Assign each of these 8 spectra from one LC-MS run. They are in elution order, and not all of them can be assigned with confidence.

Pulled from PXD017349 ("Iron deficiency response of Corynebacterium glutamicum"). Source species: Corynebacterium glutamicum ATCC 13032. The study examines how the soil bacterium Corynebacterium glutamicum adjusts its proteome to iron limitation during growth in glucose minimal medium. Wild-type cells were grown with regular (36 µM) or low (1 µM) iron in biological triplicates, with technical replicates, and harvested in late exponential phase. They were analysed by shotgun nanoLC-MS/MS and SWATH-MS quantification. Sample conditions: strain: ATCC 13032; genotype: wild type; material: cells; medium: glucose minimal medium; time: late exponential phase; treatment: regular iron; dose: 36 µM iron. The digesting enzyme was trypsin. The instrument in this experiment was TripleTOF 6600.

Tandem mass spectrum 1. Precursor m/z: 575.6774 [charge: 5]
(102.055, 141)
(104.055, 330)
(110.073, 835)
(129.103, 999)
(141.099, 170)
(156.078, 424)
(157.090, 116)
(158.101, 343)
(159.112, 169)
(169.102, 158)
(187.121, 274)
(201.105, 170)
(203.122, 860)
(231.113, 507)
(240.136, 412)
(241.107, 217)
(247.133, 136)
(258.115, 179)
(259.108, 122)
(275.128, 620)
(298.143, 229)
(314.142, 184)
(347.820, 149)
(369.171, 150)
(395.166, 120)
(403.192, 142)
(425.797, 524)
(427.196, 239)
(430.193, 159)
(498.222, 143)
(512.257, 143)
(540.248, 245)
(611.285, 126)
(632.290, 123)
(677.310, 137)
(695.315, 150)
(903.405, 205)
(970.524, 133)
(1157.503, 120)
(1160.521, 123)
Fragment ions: 156.08 y1 +H; 430.19 y3 +HH; 695.32 y6 +AGH; 903.41 y8 +AH; 1160.52 y11 +AAD; 231.11 b2 +MV; 203.12 a2; 395.17 ADAH internal; 498.22 PAEEA internal; 102.06 imm. E; 104.06 imm. M; 110.07 imm. H
Suggested sequence: MVLTTEASVVEKPAEEAADAHAGHHHH
How sure: about even, 60%
Other contenders: none of these (about even, 40%)

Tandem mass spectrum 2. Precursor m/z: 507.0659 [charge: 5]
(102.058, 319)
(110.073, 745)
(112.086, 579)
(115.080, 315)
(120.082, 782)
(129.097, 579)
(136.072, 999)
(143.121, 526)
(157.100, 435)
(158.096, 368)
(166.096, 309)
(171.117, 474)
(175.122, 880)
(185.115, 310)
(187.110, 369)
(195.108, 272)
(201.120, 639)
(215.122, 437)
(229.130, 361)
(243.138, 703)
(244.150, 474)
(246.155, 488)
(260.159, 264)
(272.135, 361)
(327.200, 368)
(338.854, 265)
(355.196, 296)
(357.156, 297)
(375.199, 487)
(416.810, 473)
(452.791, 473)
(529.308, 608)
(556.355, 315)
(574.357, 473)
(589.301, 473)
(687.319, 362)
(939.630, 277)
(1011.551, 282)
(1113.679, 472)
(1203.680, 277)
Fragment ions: 175.12 y1 +R; 246.16 y2 +A; 375.20 y3 +E; 589.30 y5 +DV; 229.13 y2-NH3; 112.09 imm. R-NH3
Suggested sequence: RITVSKDETIIVDGAGSAEDVEAR
How sure: about even, 50%
Other contenders: RITVSKDETVIVDGAGSAEEVEAR (less likely, 5%); none of these (about even, 45%)
Different peptides fit this precursor.

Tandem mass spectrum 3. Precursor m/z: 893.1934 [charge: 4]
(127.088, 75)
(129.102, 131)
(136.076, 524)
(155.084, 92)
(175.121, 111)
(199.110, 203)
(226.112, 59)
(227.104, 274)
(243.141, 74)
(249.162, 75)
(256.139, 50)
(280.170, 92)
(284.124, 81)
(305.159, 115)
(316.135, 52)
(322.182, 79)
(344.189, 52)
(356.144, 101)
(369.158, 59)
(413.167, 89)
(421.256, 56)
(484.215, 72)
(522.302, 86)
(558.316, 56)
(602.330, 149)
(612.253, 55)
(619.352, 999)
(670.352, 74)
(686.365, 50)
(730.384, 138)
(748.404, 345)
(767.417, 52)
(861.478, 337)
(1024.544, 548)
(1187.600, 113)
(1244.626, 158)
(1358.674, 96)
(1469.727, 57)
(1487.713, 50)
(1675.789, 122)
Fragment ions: 175.12 y1 +R; 322.18 y2 +F; 421.26 y3 +V; 522.30 y4 +T; 619.35 y5 +P; 748.40 y6 +E; 861.48 y7 +I; 1024.54 y8 +Y; 1187.60 y9 +Y; 1244.63 y10 +G; 1358.67 y11 +N; 1487.71 y12 +E; 1675.79 y14 +GM; 670.35 b14 2+; 305.16 y2-NH3; 602.33 y5-NH3; 730.38 y6-H2O; 1469.73 y12-H2O; 227.10 PE internal; 284.12 GPE internal; 344.19 TGGK internal; 356.14 PEE internal; 413.17 GPEE internal; 136.08 imm. Y
Suggested sequence: IGPEEGAQTLTGGKVNKVDGMENGYYIEPTVFR
How sure: highly likely, 90%

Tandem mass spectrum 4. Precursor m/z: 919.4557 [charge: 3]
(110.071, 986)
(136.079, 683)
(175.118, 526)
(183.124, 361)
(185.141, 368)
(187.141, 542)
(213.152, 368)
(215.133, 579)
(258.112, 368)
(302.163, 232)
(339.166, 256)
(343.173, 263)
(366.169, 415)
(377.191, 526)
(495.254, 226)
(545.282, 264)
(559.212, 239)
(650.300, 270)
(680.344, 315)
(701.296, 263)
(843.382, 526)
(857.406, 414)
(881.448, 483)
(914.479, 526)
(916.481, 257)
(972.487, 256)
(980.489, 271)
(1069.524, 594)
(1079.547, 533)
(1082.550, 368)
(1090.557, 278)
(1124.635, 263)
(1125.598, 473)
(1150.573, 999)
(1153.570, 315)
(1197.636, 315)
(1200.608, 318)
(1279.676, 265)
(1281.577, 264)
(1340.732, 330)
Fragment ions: 175.12 y1 +R; 377.19 y3 +MA; 1079.55 y10; 1150.57 y11 +A; 701.30 b7; 857.41 b9 +GV; 1069.52 b11 +LV; 1153.57 b12-NH3; 110.07 imm. H
Suggested sequence: YTNGGAHGVLVTAVHEAAFGQALDMAR
How sure: highly likely, 90%

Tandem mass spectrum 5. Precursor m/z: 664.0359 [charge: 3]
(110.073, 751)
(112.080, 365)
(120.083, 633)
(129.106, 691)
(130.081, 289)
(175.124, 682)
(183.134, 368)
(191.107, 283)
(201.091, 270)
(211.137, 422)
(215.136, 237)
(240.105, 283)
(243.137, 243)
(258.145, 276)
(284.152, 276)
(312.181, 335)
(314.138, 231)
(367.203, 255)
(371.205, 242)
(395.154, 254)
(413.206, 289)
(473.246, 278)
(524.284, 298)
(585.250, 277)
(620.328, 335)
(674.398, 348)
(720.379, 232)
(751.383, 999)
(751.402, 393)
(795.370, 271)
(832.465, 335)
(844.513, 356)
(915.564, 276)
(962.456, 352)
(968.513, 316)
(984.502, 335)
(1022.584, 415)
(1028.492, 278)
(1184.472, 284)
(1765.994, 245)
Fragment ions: 832.47 y7; 110.07 imm. H; 120.08 imm. F
Suggested sequence: NRAPAAIVLDHIVPNFSR
How sure: about even, 60%
Other contenders: KKFSEQIAETVIPELEK via the M+1 peak (less likely, 5%); none of these (less likely, 35%)
Different peptides fit this precursor.

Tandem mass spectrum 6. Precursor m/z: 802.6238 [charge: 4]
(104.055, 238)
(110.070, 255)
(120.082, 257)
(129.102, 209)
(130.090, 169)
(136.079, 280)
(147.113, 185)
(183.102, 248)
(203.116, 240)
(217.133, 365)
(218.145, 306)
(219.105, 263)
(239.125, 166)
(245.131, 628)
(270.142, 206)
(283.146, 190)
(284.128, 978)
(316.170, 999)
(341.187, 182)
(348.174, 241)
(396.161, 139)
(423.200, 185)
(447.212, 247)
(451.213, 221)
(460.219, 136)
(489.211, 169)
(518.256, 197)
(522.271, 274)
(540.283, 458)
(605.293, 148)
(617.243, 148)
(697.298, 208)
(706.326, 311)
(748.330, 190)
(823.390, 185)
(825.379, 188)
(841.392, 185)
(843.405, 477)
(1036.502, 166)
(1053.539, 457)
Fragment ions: 147.11 y1 +K; 518.26 y5; 605.29 y6 +S; 706.33 y7 +T; 843.41 y8 +H; 1053.54 y10 +PI; 841.39 b9; 129.10 y1-H2O; 825.38 y8-H2O; 1036.50 y10-NH3; 284.13 b3-NH3; 540.28 b6-H2O; 823.39 b9-H2O; 217.13 PF-CO internal; 245.13 PF internal; 104.06 imm. M; 110.07 imm. H; 120.08 imm. F
Suggested sequence: QATVSAPADMTPFAMVSGDYNPIHTSDNAAK
How sure: about even, 60%
Other contenders: none of these (about even, 40%)

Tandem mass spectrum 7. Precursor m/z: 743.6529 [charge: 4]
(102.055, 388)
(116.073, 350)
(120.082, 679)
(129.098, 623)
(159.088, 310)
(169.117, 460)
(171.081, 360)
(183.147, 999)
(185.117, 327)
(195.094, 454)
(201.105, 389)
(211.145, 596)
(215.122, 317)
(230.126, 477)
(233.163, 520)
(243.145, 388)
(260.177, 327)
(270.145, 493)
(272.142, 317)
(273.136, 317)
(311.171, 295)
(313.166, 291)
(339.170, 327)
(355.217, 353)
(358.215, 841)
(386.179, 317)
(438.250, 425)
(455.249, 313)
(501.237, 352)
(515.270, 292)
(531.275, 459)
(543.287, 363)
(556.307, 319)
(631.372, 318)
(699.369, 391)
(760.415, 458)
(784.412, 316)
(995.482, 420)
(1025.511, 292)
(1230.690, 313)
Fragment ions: 631.37 y6; 760.42 y7 +E; 1230.69 y11; 1025.51 b11-H2O; 102.06 imm. E; 120.08 imm. F
Suggested sequence: STGGTKPATLETGAEIQVPLFIETGNVLK
How sure: about even, 60%
Other contenders: none of these (about even, 40%)

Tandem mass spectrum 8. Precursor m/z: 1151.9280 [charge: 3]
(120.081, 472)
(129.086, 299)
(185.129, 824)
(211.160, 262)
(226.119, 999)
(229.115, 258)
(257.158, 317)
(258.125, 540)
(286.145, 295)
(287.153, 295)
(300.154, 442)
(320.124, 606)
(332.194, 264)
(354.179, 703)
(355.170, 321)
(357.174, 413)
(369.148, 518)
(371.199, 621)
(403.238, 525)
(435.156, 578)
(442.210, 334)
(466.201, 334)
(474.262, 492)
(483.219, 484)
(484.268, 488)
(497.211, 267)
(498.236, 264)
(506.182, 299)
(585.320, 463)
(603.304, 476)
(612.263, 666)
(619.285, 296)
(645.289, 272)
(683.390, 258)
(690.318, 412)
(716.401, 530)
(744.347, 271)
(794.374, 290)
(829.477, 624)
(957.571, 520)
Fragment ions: 332.19 y3 +GQK; 403.24 y4 +A; 474.26 y5 +A; 603.30 y6 +E; 716.40 y7 +I; 829.48 y8 +L; 957.57 y9 +K; 185.13 b2 +LA; 371.20 b4 +AD; 690.32 b7 +GFD; 300.15 DIA internal; 320.12 DGF internal; 354.18 PQQ internal; 435.16 DGFD internal; 483.22 PQQE internal; 612.26 PQQEE internal; 120.08 imm. F
Suggested sequence: LAADGFDIAVADLPQQEEQAAETIKLIEAAGQK
How sure: highly likely, 90%